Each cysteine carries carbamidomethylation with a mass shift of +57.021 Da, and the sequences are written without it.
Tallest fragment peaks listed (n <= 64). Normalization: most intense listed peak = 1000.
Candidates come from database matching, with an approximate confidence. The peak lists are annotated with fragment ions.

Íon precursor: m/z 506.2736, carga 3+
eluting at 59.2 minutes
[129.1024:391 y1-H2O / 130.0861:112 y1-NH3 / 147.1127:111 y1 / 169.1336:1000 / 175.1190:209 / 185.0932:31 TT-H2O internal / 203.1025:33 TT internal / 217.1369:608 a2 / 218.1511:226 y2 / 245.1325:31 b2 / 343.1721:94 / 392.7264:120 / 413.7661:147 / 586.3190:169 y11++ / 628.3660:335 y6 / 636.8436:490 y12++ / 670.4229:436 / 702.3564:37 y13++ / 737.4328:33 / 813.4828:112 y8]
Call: LMTTEQGKPLAEAK
Chance of being right: 99%
Runners-up: none close
Molecular formula: C65H113N17O22S
Precursor mass error: +1.5 ppm
Intensity explained: 57%
Bond coverage: 7 of 13
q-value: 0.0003
Protein's organism: Pseudomonas putida
Observed mass: 1515.799 Da
Order not shown by the fragments: T4-Q6, G7-K8, P9-E12

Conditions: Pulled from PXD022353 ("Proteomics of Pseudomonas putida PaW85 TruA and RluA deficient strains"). Origin (species): Pseudomonas putida KT2440. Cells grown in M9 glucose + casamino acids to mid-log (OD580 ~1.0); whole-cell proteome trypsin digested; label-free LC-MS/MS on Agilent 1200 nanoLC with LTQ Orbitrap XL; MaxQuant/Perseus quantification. Sample details: strain: PaW85 (KT2440 isogenic); material: whole cells; genotype: truA deletion; medium: M9 glucose + casamino acids; time: mid-log phase. The enzyme used for digestion was trypsin. The data come from LTQ Orbitrap XL.